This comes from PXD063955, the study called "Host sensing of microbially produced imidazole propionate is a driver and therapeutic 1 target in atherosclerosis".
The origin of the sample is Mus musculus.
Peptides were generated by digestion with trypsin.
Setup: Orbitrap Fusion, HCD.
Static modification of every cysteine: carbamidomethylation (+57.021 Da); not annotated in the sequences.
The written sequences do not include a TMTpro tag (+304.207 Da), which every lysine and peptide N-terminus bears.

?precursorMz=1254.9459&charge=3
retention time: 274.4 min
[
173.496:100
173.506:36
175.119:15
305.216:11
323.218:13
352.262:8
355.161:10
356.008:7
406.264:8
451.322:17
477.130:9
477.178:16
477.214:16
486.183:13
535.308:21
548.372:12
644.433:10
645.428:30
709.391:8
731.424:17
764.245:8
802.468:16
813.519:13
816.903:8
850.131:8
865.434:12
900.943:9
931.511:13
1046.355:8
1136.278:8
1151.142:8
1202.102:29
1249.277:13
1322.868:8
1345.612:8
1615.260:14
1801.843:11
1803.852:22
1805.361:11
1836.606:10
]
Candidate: TEPVAEEGEDAVTMLSAPEALTEEEQEELRR [60%]
Observed mass: 3761.816 Da
Fragment matches: {"y1": 175.119, "intact tag": 305.216, "b1": 406.264, "b2": 535.308, "b4": 731.424, "b5": 802.468, "b6": 931.511, "precursor-NH3^3+": 1249.277}